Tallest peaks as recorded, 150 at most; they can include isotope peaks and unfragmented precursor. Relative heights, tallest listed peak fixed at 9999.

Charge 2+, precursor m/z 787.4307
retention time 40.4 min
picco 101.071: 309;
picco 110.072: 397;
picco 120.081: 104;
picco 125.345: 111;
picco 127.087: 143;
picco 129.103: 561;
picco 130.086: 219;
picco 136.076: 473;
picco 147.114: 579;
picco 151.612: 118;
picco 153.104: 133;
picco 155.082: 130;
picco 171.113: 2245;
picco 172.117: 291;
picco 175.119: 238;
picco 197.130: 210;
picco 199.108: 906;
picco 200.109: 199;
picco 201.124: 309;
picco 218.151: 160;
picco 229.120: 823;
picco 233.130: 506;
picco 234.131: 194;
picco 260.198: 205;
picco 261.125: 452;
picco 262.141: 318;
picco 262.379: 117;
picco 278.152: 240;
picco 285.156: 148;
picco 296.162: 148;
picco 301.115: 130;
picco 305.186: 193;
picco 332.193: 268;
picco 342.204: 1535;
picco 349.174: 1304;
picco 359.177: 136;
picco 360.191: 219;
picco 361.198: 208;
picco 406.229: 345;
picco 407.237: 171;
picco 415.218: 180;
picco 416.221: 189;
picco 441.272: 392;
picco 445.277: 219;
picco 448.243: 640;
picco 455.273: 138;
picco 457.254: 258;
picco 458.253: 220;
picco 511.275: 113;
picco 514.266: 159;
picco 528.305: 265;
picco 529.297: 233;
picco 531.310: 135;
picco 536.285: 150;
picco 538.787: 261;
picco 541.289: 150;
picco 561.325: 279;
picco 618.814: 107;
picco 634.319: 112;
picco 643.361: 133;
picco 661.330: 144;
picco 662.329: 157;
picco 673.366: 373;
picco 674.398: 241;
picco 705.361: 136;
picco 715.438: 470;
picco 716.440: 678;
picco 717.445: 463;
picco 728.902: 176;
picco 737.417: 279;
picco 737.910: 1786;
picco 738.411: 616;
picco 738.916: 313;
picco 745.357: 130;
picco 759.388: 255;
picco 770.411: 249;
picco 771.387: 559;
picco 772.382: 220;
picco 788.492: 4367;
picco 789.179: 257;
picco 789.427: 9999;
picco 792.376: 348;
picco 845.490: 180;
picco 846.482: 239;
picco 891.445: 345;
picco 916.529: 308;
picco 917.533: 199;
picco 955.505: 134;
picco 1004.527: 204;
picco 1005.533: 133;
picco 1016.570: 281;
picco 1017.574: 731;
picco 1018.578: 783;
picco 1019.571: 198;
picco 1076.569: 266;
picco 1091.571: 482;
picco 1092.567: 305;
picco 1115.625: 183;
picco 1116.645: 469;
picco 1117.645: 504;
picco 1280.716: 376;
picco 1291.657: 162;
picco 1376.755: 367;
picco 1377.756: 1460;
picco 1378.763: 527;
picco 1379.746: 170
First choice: TPPYVTAEPVITSAK 99%
Modified residues: none
Elemental formula: C72H116N16O23
Calculated monoisotopic mass: 1572.8399 Da
Cleavages seen: 9 of 14
Observed mass: 1572.847 Da
Order not fixed by the main ion series: T1-P2, T6-E8, P9-I11
Peak identities: 147.11 [y1], 218.15 [y2], 305.19 [y3], 406.23 [y4], 715.44 [y7], 1016.57 [y10], 1115.63 [y11], 199.11 [b2], 296.16 [b3], 129.10 [y1-H2O], 130.09 [y1-NH3], 201.12 [y2-NH3], 278.15 [b3-H2O], 171.11 [a2], 136.08 [Y immonium], 172.12 [a2 13C], 407.24 [y4 13C]

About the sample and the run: Sample origin: Saccharomyces cerevisiae. Percoll-gradient purified mitochondria from YPGlyA-grown cells, guanidine lysis, acetone precipitation, tryptic digestion; Evosep One with Orbitrap Exploris 480, DDA positive mode; searches include phosphoadenosine (HKSTY) and phosphorylation variable modifications. Sample conditions: material: mitochondria; genotype: wild type; method: Orbitrap Exploris 480, DDA positive mode. Proteolysis was carried out with trypsin. Fragmentation was carried out by HCD.